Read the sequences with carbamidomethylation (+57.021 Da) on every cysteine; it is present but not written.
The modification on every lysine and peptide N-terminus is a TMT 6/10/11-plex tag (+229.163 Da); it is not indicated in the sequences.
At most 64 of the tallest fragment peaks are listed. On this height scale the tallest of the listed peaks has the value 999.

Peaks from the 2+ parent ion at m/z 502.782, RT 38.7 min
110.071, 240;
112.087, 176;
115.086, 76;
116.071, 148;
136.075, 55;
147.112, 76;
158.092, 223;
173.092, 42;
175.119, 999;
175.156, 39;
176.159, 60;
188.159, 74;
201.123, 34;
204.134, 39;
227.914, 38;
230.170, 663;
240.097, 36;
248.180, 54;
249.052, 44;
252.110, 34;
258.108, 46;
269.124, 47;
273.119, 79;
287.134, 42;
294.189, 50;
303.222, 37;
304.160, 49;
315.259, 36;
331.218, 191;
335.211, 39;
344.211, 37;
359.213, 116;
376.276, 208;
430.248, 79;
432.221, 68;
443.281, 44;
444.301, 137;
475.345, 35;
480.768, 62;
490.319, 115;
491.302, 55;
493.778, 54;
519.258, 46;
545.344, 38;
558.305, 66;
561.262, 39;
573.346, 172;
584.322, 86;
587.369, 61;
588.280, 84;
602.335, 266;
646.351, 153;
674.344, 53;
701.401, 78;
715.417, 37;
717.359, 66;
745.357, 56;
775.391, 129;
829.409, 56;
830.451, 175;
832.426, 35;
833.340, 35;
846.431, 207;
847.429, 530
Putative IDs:
#1 EAATIDR	0.90
PTMs: only the fixed ones
Chemical formula: C39[13C]4H74N11[15N]O15
Monoisotopic mass: 1003.5501 Da
Bond coverage: 5 of 6
Precursor neutral mass: 1003.549 Da
Order taken from the database: A3-T4
Fragment ions:
110.071, 240 <unknown>;
112.087, 176 <immonium R-NH3>;
115.086, 76 <unknown>;
116.071, 148 <unknown>;
136.075, 55 <unknown>;
147.112, 76 <unknown>;
158.092, 223 <y1-NH3>;
173.092, 42 <unknown>;
175.119, 999 <y1>;
175.156, 39 <unknown>;
176.159, 60 <unknown>;
188.159, 74 <unknown>;
201.123, 34 <unknown>;
204.134, 39 <unknown>;
227.914, 38 <unknown>;
230.170, 663 <tag ion>;
240.097, 36 <unknown>;
248.180, 54 <unknown>;
249.052, 44 <unknown>;
252.110, 34 <unknown>;
258.108, 46 <unknown>;
269.124, 47 <unknown>;
273.119, 79 <y2-NH3>;
287.134, 42 <unknown>;
294.189, 50 <unknown>;
303.222, 37 <unknown>;
304.160, 49 <unknown>;
315.259, 36 <unknown>;
331.218, 191 <a1>;
335.211, 39 <unknown>;
344.211, 37 <unknown>;
359.213, 116 <b1>;
376.276, 208 <unknown>;
430.248, 79 <b2>;
432.221, 68 <unknown>;
443.281, 44 <unknown>;
444.301, 137 <unknown>;
475.345, 35 <unknown>;
480.768, 62 <unknown>;
490.319, 115 <unknown>;
491.302, 55 <unknown>;
493.778, 54 <parent-H2O^2>;
519.258, 46 <unknown>;
545.344, 38 <unknown>;
558.305, 66 <unknown>;
561.262, 39 <unknown>;
573.346, 172 <unknown>;
584.322, 86 <b4-H2O>;
587.369, 61 <unknown>;
588.280, 84 <unknown>;
602.335, 266 <b4>;
646.351, 153 <y6>;
674.344, 53 <unknown>;
701.401, 78 <unknown>;
715.417, 37 <b5>;
717.359, 66 <unknown>;
745.357, 56 <unknown>;
775.391, 129 <unknown>;
829.409, 56 <unknown>;
830.451, 175 <b6>;
832.426, 35 <unknown>;
833.340, 35 <unknown>;
846.431, 207 <unknown>;
847.429, 530 <unknown>

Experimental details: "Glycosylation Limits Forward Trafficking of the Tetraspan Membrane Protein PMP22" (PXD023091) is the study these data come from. Source organism: Homo sapiens. Protein digestion was performed with trypsin. The fragmentation method was HCD.